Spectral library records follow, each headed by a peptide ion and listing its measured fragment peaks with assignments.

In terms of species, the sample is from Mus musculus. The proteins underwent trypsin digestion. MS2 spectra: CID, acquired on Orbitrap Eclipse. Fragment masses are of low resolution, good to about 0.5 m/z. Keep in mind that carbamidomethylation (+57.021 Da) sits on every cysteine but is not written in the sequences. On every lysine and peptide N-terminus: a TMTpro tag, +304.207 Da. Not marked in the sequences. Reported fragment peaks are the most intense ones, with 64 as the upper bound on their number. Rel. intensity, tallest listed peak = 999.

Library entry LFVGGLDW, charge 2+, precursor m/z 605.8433
188.1 130
205.0 226 y1
273.9 134
285.1 76
320.3 356 y2
343.0 78
399.4 74
418.5 185 b1
442.3 84
446.3 135
451.4 272
475.4 82
490.7 79
491.5 75
504.3 109
511.9 83
514.3 67
522.3 113
537.8 149
547.5 192 b2-H2O or y5
552.5 82
560.2 113
564.5 71
565.4 162 b2
567.4 116
569.4 103
570.1 94
570.8 72
573.2 75
578.3 80
581.0 116
589.3 101
589.8 108
596.9 394 prec-H2O++
598.4 102
644.8 81
646.2 152 y6
651.4 75
651.9 81
664.3 338 b3
674.5 69
674.9 84
677.6 77
683.6 100
694.9 67
711.0 92
721.4 79 b4
740.1 101
760.6 80 b5-H2O
778.6 158 b5
793.4 181 y7
817.7 92
829.6 112
836.0 108
891.6 999 b6
901.3 81
916.5 70
932.0 101
932.8 77
962.8 97
1006.7 706 b7
1044.8 78
1055.3 157
1104.5 103
Est. probability: 99%

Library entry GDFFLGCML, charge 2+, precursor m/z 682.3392
263.1 129 y2
423.0 54 y3
442.8 117
451.5 98
462.3 51
466.8 42
471.1 96
474.6 51
480.1 288 y4
505.8 219
506.7 51
524.3 64
531.3 75
531.8 51
542.6 38
548.4 50
551.3 517
552.0 86
571.5 611
574.6 61
579.5 53
587.7 93
588.4 413
589.6 51
590.7 41
593.4 238 y5
595.2 42
603.2 38
607.9 87
613.6 50
616.1 35
616.9 999
622.4 66
623.4 44
624.3 76 b3
624.9 163
626.0 44
644.2 40
647.0 44
651.6 83
664.4 67
666.0 41
673.5 192 prec-H2O++
703.8 58
705.2 38
740.3 84 y6
759.1 49
760.4 70
762.3 41
768.3 40
771.3 390 b4
798.7 43
799.4 39
835.8 41
866.0 46
884.6 488 b5
941.7 144 b6
943.6 54
945.6 77
1010.6 215
1061.7 44
1062.7 49
1101.6 533 b7
1232.6 39 b8
Est. probability: 99%

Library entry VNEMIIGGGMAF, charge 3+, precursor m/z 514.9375
166.0 190 y1
227.1 13
237.2 53 y2
298.2 17
303.1 12
316.9 15
324.5 12
326.6 16
345.3 17
355.8 19
374.2 72
389.8 109 b4++
390.5 24
411.6 16
425.2 17
436.5 14
437.4 16
446.4 674 b5++
448.4 17
449.2 29
451.4 36
454.2 11
458.7 19
460.0 44
479.9 18
482.3 76 y5
486.6 11
487.1 23
494.2 15
497.1 13
498.0 28
498.7 14
502.9 647 b6++
504.0 13
505.7 41
506.4 37
521.4 17
529.2 11
531.3 133 b7++
532.0 28
538.8 22
539.3 208 y6
540.3 26 y6 isotope
559.9 50 b8++
588.6 429 b9++
590.8 15
600.7 16
644.3 26
647.6 91 b3
651.9 12
652.5 294 y7
653.4 51 y7 isotope
654.0 450 b10++
684.4 18
689.5 999 b11++
691.0 17
720.6 11
765.4 58 y8
766.3 23 y8 isotope
778.5 126 b4
779.3 17 b4 isotope
891.5 125 b5
892.7 13 b5 isotope
1004.5 12
Est. probability: 99%